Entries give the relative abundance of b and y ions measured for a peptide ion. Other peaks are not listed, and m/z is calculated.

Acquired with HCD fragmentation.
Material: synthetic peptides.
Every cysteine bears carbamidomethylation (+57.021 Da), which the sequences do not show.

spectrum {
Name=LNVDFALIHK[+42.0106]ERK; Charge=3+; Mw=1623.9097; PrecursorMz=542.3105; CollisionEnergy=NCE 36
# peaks
m_z 147.11; h 2; ion y1
m_z 228.13; h 50; ion b2
m_z 303.21; h 9; ion y2
m_z 327.20; h 2; ion b3
m_z 370.21; h 27; ion y5 2+
m_z 426.76; h 16; ion y6 2+
m_z 432.26; h 11; ion y3
m_z 483.30; h 21; ion y7 2+
m_z 518.82; h 24; ion y8 2+
m_z 592.35; h 44; ion y9 2+
m_z 602.36; h 36; ion y4
m_z 649.86; h 40; ion y10 2+
m_z 660.34; h 3; ion b6
m_z 699.40; h 27; ion y11 2+
m_z 739.42; h 100; ion y5
m_z 756.42; h 17; ion y12 2+
m_z 852.51; h 56; ion y6
m_z 965.59; h 32; ion y7
m_z 1036.63; h 22; ion y8
m_z 1183.69; h 8; ion y9
m_z 1298.72; h 12; ion y10
}

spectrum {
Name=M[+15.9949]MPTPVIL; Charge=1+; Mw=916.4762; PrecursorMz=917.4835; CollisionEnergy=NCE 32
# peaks
m_z 245.19; h 43; ion y2
m_z 279.08; h 60; ion b2
m_z 344.25; h 3; ion y3
m_z 376.14; h 18; ion b3
m_z 441.31; h 100; ion y4
m_z 477.18; h 34; ion b4
m_z 542.35; h 6; ion y5
m_z 639.41; h 27; ion y6
m_z 673.30; h 13; ion b6
m_z 770.45; h 3; ion y7
m_z 786.39; h 6; ion b7
}

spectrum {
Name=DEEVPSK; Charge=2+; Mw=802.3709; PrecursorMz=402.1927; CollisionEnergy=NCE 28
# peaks
m_z 147.11; h 12; ion y1
m_z 234.14; h 15; ion y2
m_z 245.08; h 37; ion b2
m_z 331.20; h 100; ion y3
m_z 374.12; h 20; ion b3
m_z 430.27; h 26; ion y4
m_z 559.31; h 44; ion y5
m_z 688.35; h 4; ion y6
}

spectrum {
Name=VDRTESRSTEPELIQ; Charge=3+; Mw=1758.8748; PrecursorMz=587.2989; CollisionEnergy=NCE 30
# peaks
m_z 147.08; h 73; ion y1
m_z 260.16; h 13; ion y2
m_z 581.28; h 14; ion b10 2+
m_z 601.29; h 2; ion b5
m_z 629.80; h 2; ion b11 2+
m_z 694.33; h 67; ion b12 2+
m_z 750.87; h 100; ion b13 2+
m_z 807.41; h 70; ion b14 2+
}

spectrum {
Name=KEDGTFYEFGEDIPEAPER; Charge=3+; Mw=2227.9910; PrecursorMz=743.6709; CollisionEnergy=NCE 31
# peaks
m_z 175.12; h 6; ion y1
m_z 258.14; h 1; ion b2
m_z 349.68; h 35; ion y6 2+
m_z 401.21; h 9; ion y3
m_z 472.25; h 19; ion y4
m_z 531.24; h 3; ion b5
m_z 601.29; h 10; ion y5
m_z 678.31; h 7; ion b6
m_z 698.35; h 100; ion y6
m_z 709.79; h 2; ion b12 2+
m_z 811.43; h 4; ion y7
m_z 841.37; h 7; ion b7
m_z 926.46; h 6; ion y8
m_z 970.42; h 14; ion b8
m_z 1055.50; h 1; ion y9
m_z 1112.52; h 2; ion y10
m_z 1117.48; h 6; ion b9
m_z 1174.51; h 2; ion b10
m_z 1303.55; h 1; ion b11
m_z 1418.57; h 11; ion b12
}

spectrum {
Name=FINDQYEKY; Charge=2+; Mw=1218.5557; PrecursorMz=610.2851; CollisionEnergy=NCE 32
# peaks
m_z 182.08; h 15; ion y1
m_z 261.16; h 45; ion b2
m_z 310.18; h 77; ion y2
m_z 375.20; h 9; ion b3
m_z 439.22; h 28; ion y3
m_z 490.23; h 9; ion b4
m_z 536.75; h 1; ion y8 2+
m_z 602.28; h 28; ion y4
m_z 618.29; h 4; ion b5
m_z 730.34; h 16; ion y5
m_z 781.35; h 2; ion b6
m_z 845.37; h 18; ion y6
m_z 959.41; h 100; ion y7
m_z 1072.49; h 16; ion y8
}

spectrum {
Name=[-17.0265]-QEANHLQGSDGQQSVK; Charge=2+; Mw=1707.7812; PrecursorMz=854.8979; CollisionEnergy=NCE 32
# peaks
m_z 147.11; h 24; ion y1
m_z 246.18; h 15; ion y2
m_z 312.12; h 2; ion b3
m_z 333.21; h 25; ion y3
m_z 461.27; h 12; ion y4
m_z 560.74; h 2; ion b11 2+
m_z 563.22; h 100; ion b5
m_z 589.33; h 4; ion y5
m_z 624.77; h 2; ion b12 2+
m_z 642.32; h 25; ion y12 2+
m_z 646.35; h 32; ion y6
m_z 676.30; h 49; ion b6
m_z 688.79; h 5; ion b13 2+
m_z 699.34; h 7; ion y13 2+
m_z 732.31; h 5; ion b14 2+
m_z 734.86; h 5; ion y14 2+
m_z 761.38; h 6; ion y7
m_z 804.36; h 52; ion b7
m_z 848.41; h 9; ion y8
m_z 861.38; h 9; ion b8
m_z 905.43; h 60; ion y9
m_z 948.42; h 8; ion b9
m_z 1033.49; h 34; ion y10
m_z 1063.44; h 20; ion b10
m_z 1120.47; h 10; ion b11
m_z 1146.57; h 39; ion y11
m_z 1248.52; h 21; ion b12
m_z 1283.63; h 5; ion y12
m_z 1376.58; h 8; ion b13
m_z 1463.61; h 5; ion b14
m_z 1562.68; h 3; ion b15
}

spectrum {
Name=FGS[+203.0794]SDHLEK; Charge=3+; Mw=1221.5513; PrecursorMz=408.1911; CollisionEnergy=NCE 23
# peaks
m_z 147.11; h 51; ion y1
m_z 205.10; h 100; ion b2
m_z 276.16; h 30; ion y2
m_z 364.68; h 3; ion y6 2+
m_z 389.24; h 19; ion y3
m_z 526.30; h 31; ion y4
m_z 641.33; h 20; ion y5
m_z 728.36; h 49; ion y6
}

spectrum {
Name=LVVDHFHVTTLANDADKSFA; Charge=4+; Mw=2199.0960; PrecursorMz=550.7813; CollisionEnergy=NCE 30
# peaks
m_z 213.16; h 42; ion b2
m_z 237.12; h 10; ion y2
m_z 312.23; h 4; ion b3
m_z 319.66; h 4; ion y6 2+
m_z 324.16; h 3; ion y3
m_z 377.17; h 3; ion y7 2+
m_z 424.72; h 21; ion b7 2+
m_z 427.26; h 4; ion b4
m_z 434.20; h 4; ion y8 2+
m_z 452.25; h 22; ion y4
m_z 474.26; h 16; ion b8 2+
m_z 524.78; h 30; ion b9 2+
m_z 564.31; h 5; ion b5
m_z 567.28; h 100; ion y5
m_z 575.31; h 83; ion b10 2+
m_z 626.32; h 3; ion b17 3+
m_z 631.85; h 35; ion b11 2+
m_z 638.31; h 47; ion y6
m_z 667.37; h 42; ion b12 2+
m_z 711.38; h 6; ion b6
m_z 724.39; h 21; ion b13 2+
m_z 753.34; h 21; ion y7
m_z 781.90; h 30; ion b14 2+
m_z 848.44; h 19; ion b7
m_z 867.38; h 14; ion y8
m_z 874.93; h 8; ion b16 2+
m_z 938.42; h 5; ion y9
m_z 947.51; h 12; ion b8
m_z 1048.56; h 4; ion b9
m_z 1149.61; h 3; ion b10
m_z 1262.69; h 4; ion b11
}

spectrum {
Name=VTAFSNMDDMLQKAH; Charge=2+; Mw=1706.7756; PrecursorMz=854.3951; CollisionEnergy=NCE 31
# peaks
m_z 156.08; h 100; ion y1
m_z 201.12; h 32; ion b2
m_z 227.11; h 40; ion y2
m_z 272.16; h 21; ion b3
m_z 355.21; h 47; ion y3
m_z 419.23; h 11; ion b4
m_z 483.27; h 32; ion y4
m_z 506.26; h 3; ion b5
m_z 544.75; h 4; ion y9 2+
m_z 596.35; h 20; ion y5
m_z 601.77; h 9; ion y10 2+
m_z 620.30; h 5; ion b6
m_z 645.28; h 32; ion y11 2+
m_z 718.82; h 45; ion y12 2+
m_z 727.39; h 28; ion y6
m_z 751.34; h 4; ion b7
m_z 754.34; h 35; ion y13 2+
m_z 804.86; h 28; ion y14 2+
m_z 842.42; h 32; ion y7
m_z 866.37; h 3; ion b8
m_z 957.45; h 45; ion y8
m_z 981.40; h 7; ion b9
m_z 1088.49; h 33; ion y9
m_z 1202.53; h 35; ion y10
m_z 1289.56; h 72; ion y11
m_z 1353.58; h 4; ion b12
m_z 1436.63; h 21; ion y12
m_z 1507.67; h 16; ion y13
m_z 1552.71; h 7; ion b14
}

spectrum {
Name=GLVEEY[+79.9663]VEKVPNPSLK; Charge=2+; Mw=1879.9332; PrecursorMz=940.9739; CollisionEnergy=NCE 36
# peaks
m_z 147.11; h 11; ion y1
m_z 171.11; h 22; ion b2
m_z 260.20; h 13; ion y2
m_z 270.18; h 18; ion b3
m_z 347.23; h 7; ion y3
m_z 399.22; h 6; ion b4
m_z 444.28; h 66; ion y4
m_z 528.27; h 4; ion b5
m_z 558.32; h 9; ion y5
m_z 655.38; h 100; ion y6
m_z 677.34; h 3; ion y11 2+
m_z 741.87; h 1; ion y12 2+
m_z 754.45; h 22; ion y7
m_z 771.30; h 7; ion b6
m_z 806.39; h 1; ion y13 2+
m_z 855.92; h 1; ion y14 2+
m_z 870.36; h 5; ion b7
m_z 882.54; h 11; ion y8
m_z 999.41; h 3; ion b8
m_z 1011.58; h 14; ion y9
m_z 1110.65; h 9; ion y10
m_z 1127.50; h 3; ion b9
m_z 1226.57; h 6; ion b10
m_z 1353.68; h 2; ion y11
m_z 1482.72; h 1; ion y12
}